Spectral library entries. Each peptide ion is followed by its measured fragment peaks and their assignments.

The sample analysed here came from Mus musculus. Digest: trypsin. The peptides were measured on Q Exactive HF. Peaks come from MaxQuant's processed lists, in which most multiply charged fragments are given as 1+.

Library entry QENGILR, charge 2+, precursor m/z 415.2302
147.113	1	?
158.093	2	y1-NH3
167.082	2	?
172.072	2	internal NG
175.119	30	y1
195.077	10	?
212.103	12	?
213.087	7	?
230.114	4	a2
240.098	11	b2-H2O
240.135	4	?
241.082	7	b2-NH3
248.630	1	?
248.647	1	?
258.109	1	b2
269.653	2	?
271.177	8	y2-NH3
285.156	2	internal NGI
288.203	48	y2
322.188	5	?
325.626	1	?
355.125	6	b3-NH3
394.138	2	?
397.219	2	?
397.712	3	?
401.288	7	y3
411.163	3	b4-H2O
412.146	14	b4-NH3
458.309	26	y4
462.198	6	?
480.209	12	?
524.247	4	b5-H2O
555.325	13	y5-NH3
572.352	51	y5
583.321	2	?
701.395	6	y6
702.399	6	?
712.362	1	?
811.442	100	?
844.868	1	?
Estimated probability: 95%

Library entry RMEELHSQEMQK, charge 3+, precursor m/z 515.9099
147.113	12	y1
169.134	2	?
175.119	3	?
185.165	4	?
187.108	4	?
216.098	6	internal SQ
217.137	5	?
237.123	10	?
240.134	7	?
251.150	3	internal LH
257.160	5	y2-H2O
258.145	7	y2-NH3
265.118	4	?
275.171	3	y2
301.130	5	?
333.192	2	?
345.140	6	internal SQE
406.213	3	y3
417.192	7	b3
464.760	7	?
466.258	3	?
518.239	8	a4
529.210	2	b4-NH3
535.255	3	y4
543.329	4	?
545.304	2	?
546.235	34	b4
618.345	8	?
631.323	11	a5
652.367	4	?
659.318	39	b5
694.352	3	?
733.319	4	y6-NH3
749.389	3	?
750.344	24	y6
765.388	10	?
768.381	10	a6
796.377	29	b6
815.427	2	?
815.476	4	?
865.398	6	b7-H2O
883.408	13	b7
887.402	12	y7
900.434	5	?
965.463	4	?
983.474	7	a8
993.456	16	b8-H2O
1000.484	3	y8
1011.467	23	b8
1029.573	12	?
1112.517	13	a9
1122.494	18	b9-H2O
1140.510	87	b9
1143.614	3	?
1242.680	3	?
1243.554	3	a10
1253.538	4	b10-H2O
1271.552	23	b10
1288.577	9	?
1382.591	4	b11-NH3
1400.599	11	?
1510.679	6	?
1528.699	39	?
1545.715	100	parent
Estimated probability: 99%

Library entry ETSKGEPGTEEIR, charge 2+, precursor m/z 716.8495
158.570	2	?
170.232	4	?
175.119	12	y1
179.695	2	?
216.134	18	internal SK
288.204	7	y2
297.777	4	?
341.219	3	?
360.897	4	?
415.525	4	?
467.225	7	?
497.310	4	?
558.291	7	y10++
601.808	5	y11++
602.298	28	?
614.280	11	b6-H2O
632.290	9	b6
652.828	4	?
687.528	4	?
698.838	5	?
729.487	7	?
801.411	100	y7
930.451	5	y8
987.476	68	y9
1414.685	70	?
Estimated probability: 99%

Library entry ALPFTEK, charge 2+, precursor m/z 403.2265
147.113	8	y1
157.013	1	?
157.134	37	a2
159.113	1	?
175.119	4	?
185.081	5	?
185.129	9	b2
185.165	1	?
187.144	1	?
201.124	2	?
217.133	8	internal PF-CO
228.134	1	?
231.098	1	internal TE
245.128	6	internal PF
258.145	2	y2-H2O
276.155	4	y2
283.810	1	?
284.145	1	?
288.203	1	?
294.149	2	?
294.181	1	?
304.477	1	?
316.692	1	?
328.165	1	internal PFT-H2O
346.176	7	internal PFT
355.070	2	?
360.154	1	?
377.203	17	y3
457.208	3	?
475.218	6	internal PFTE
493.230	2	?
506.260	2	y4-H2O
524.272	16	y4
579.349	2	?
603.313	4	y5-H2O
621.324	100	y5
Estimated probability: 99%